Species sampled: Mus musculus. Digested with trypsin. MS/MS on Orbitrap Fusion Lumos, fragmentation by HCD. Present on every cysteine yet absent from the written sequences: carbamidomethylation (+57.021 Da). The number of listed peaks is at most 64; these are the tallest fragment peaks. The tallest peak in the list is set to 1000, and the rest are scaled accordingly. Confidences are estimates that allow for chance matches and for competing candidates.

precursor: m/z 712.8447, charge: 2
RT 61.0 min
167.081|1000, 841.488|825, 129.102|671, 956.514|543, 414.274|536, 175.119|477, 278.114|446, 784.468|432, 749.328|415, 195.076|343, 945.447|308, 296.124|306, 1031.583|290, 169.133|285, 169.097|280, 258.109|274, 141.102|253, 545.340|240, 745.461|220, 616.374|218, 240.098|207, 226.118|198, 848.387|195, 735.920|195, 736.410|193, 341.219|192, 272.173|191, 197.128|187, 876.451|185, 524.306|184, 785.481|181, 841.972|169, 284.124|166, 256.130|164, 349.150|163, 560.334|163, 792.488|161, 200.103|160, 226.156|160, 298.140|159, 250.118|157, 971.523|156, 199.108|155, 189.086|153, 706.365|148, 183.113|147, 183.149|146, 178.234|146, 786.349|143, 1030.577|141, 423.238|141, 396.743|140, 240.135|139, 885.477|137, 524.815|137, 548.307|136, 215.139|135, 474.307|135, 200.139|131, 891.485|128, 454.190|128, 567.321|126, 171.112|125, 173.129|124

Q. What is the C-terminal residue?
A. Arginine (R).

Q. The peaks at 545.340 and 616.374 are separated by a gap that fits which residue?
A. The gap is 71.034, which matches alanine (A), residue mass 71.037.

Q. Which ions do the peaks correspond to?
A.
- 841.488: y9
- 956.514: y10
- 175.119: y1
- 784.468: y8
- 258.109: b3-H3PO4
- 545.340: y5
- 616.374: y6
- 226.118: internal-GPA
- 189.086: b2
- 240.135: internal-PAA
- 474.307: y4

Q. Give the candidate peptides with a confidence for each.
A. TSS[Phospho]LDGPAAAVLSR
Estimated confidence: 0.85
Other possibilities: TS[Phospho]SLDGPAAAVLSR 0.10

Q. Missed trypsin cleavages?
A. It has none.

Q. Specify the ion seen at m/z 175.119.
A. m/z 175.119 is y1: the last residue (R), charge 1+.

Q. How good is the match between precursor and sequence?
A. A theoretical m/z of 712.8427 puts the error at +2.8 ppm.